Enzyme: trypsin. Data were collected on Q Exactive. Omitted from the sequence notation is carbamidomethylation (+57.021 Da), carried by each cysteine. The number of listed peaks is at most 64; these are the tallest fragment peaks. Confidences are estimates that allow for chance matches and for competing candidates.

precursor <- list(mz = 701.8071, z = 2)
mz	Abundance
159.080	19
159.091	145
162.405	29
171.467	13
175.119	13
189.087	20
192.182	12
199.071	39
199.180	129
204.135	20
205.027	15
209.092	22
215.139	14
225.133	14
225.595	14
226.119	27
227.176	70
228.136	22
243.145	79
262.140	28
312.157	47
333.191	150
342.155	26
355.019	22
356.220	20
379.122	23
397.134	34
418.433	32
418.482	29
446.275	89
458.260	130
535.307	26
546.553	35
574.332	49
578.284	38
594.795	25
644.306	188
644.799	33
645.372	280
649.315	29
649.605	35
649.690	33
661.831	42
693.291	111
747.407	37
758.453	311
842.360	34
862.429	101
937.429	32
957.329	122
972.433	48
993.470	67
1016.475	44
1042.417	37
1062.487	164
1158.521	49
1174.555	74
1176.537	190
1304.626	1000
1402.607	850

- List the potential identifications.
  KNS[Phospho]MDSVDLWK (99%)

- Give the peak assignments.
  1402.607 (p) | 1176.537 (y10-H3PO4) | 1062.487 (y9-H3PO4) | 333.191 (y2) | 159.091 (imm. W) | 957.329 (b8) | 693.291 (p-NH3++) | 862.429 (y7) | 446.275 (y3) | 243.145 (b2) | 993.470 (y8) | 1158.521 (b10-H3PO4) | 747.407 (y6) | 226.119 (b2-NH3) | 225.133 (b2-H2O)

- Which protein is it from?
  G-protein-signaling modulator 1-like isoform X1 (LOC113086758, A0A6P6NSA4, Carassius auratus), residues 451 to 461.

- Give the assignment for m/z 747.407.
  What appears at m/z 747.407 is y6, namely the last 6 residues (SVDLWK), charge 1+.

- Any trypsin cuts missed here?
  Yes, 1: after K1.